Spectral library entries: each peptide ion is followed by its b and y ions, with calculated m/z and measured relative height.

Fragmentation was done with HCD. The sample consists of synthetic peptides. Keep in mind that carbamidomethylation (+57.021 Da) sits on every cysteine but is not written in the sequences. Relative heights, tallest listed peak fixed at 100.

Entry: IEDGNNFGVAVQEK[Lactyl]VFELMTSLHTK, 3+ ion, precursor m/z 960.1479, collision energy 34
> pk 1206.619 100 [y10]
> pk 930.508 69 [y8]
> pk 1059.550 44 [y9]
> pk 686.383 43 [y6]
> pk 817.424 35 [y7]
> pk 385.219 34 [y3]
> pk 1305.687 34 [y11]
> pk 585.336 33 [y5]
> pk 147.113 28 [y1]
> pk 243.134 28 [b2]
> pk 1634.846 25 [y13]

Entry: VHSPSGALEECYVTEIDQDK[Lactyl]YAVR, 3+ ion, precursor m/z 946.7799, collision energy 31
> pk 1066.516 100 [y8]
> pk 175.119 56 [y1]
> pk 345.224 45 [y3]
> pk 1409.691 44 [y11]
> pk 1179.600 43 [y9]
> pk 951.489 42 [y7]
> pk 508.288 41 [y4]
> pk 636.310 28 [b7]
> pk 237.135 27 [b2]
> pk 274.187 25 [y2]
> pk 708.404 25 [y5]
> pk 1308.643 25 [y10]
> pk 823.431 22 [y6]
> pk 1007.479 21 [b10]
> pk 749.394 20 [b8]
> pk 878.437 17 [b9]
> pk 324.167 16 [b3]
> pk 504.243 15 [b10++]
> pk 1508.759 8 [y12]
> pk 283.140 3 [b6++]
> pk 439.722 3 [b9++]
> pk 412.219 1 [y6++]
> pk 590.304 1 [y9++]
> pk 533.762 1 [y8++]
> pk 836.415 1 [y13++]
> pk 1065.968 1 [b19++]
> pk 1429.642 1 [b13]
> pk 1102.015 1 [y17++]
> pk 916.430 1 [y14++]
> pk 1659.732 1 [b15]
> pk 584.259 1 [b11++]
> pk 1166.026 1 [b20++]
> pk 1166.044 1 [y19++]

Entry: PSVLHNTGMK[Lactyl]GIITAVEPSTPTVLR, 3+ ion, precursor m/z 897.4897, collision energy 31
> pk 870.504 100 [y8]
> pk 999.547 37 [y9]
> pk 597.800 35 [b11++]
> pk 1098.615 31 [y10]
> pk 1270.700 31 [y12]
> pk 175.119 21 [y1]
> pk 585.372 15 [y5]
> pk 937.456 15 [b9]
> pk 569.290 14 [b10++]
> pk 1169.652 14 [y11]
> pk 654.342 10 [b12++]
> pk 1194.594 9 [b11]
> pk 773.452 8 [y7]
> pk 1137.572 8 [b10]
> pk 185.092 7 [b2]
> pk 288.203 7 [y2]
> pk 534.303 7 [b5]
> pk 1420.762 7 [b13]
> pk 397.245 6 [b4]
> pk 284.160 6 [b3]
> pk 846.461 5 [b16++]
> pk 293.190 5 [y5++]
> pk 1307.678 4 [b12]
> pk 959.509 4 [b18++]
> pk 1383.784 4 [y13]
> pk 435.756 4 [y8++]
> pk 796.927 4 [b15++]
> pk 686.420 3 [y6]
> pk 1297.205 3 [y24++]
> pk 806.416 3 [b8]
> pk 749.394 3 [b7]
> pk 648.346 3 [b6]
> pk 403.711 2 [b8++]
> pk 549.811 2 [y10++]
> pk 1253.688 2 [y23++]
> pk 910.982 1 [b17++]

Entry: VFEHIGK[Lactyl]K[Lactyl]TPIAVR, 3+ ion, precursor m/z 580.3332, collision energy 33
> pk 555.361 100 [y5]
> pk 656.409 21 [y6]
> pk 883.467 18 [b7]
> pk 175.119 16 [y1]
> pk 345.224 15 [y3]
> pk 278.184 15 [y5++]
> pk 458.309 11 [y4]
> pk 626.330 11 [b5]
> pk 513.246 10 [b4]
> pk 1113.663 10 [y9]
> pk 856.525 7 [y7]
> pk 1083.583 6 [b8]
> pk 683.351 5 [b6]
> pk 247.144 5 [b2]
> pk 1226.747 4 [y10]
> pk 682.406 4 [y11++]
> pk 592.819 4 [b9++]
> pk 820.462 4 [y13++]
> pk 1184.631 2 [b9]
> pk 328.708 2 [y6++]
> pk 542.295 2 [b8++]
> pk 274.187 2 [y2]
> pk 746.928 2 [y12++]
> pk 1056.641 1 [y8]
> pk 376.187 1 [b3]
> pk 442.237 1 [b7++]
> pk 613.877 1 [y10++]
> pk 1363.806 1 [y11]